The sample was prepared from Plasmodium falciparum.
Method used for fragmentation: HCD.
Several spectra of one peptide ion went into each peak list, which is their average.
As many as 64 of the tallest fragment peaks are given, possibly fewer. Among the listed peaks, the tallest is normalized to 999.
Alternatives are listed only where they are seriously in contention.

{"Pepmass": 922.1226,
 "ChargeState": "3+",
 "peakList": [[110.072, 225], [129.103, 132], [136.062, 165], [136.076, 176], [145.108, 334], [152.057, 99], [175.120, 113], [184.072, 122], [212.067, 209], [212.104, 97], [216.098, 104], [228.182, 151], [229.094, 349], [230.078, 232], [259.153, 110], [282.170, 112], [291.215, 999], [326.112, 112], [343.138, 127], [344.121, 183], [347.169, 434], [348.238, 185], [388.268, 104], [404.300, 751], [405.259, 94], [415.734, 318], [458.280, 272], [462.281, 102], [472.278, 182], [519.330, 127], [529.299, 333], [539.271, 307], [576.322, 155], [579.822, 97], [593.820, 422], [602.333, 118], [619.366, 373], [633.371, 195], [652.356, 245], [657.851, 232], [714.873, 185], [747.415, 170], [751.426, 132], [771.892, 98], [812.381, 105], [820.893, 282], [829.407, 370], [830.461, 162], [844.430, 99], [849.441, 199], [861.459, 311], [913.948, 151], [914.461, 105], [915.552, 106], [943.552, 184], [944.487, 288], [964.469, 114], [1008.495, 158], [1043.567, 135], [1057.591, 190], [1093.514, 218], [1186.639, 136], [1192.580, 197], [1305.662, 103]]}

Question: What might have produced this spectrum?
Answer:
  (itraq4)-SDK(itraq4)PNINEQNNDVM(ox)NNNDLK(itraq4) | 99%

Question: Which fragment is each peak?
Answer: 291.22 (y1), 404.30 (y2), 519.33 (y3), 633.37 (y4), 747.42 (y5), 861.46 (y6), 1008.50 (y7), 347.17 (b2), 619.37 (b3), 830.46 (b5), 415.73 (b5 2+), 943.55 (b6), 472.28 (b6 2+), 1057.59 (b7), 529.30 (b7 2+), 1186.64 (b8), 593.82 (b8 2+), 657.85 (b9 2+), 714.87 (b10 2+), 771.89 (b11 2+), 829.41 (b12 2+), 844.43 (y6-NH3), 944.49 (y7-CH4SO), 1043.57 (y8-CH4SO), 820.89 (b12-NH3 2+), 915.55 (a6), 212.10 (int. PN), 229.09 (int. NN), 230.08 (int. ND), 343.14 (int. NNN), 344.12 (int. NND), 145.11 (whole tag)

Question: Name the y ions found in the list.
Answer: y1, y2, y3, y4, y5, y6 and y7.

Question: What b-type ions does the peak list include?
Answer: b2, b3, b5, b6, b7, b8, b9, b10, b11 and b12.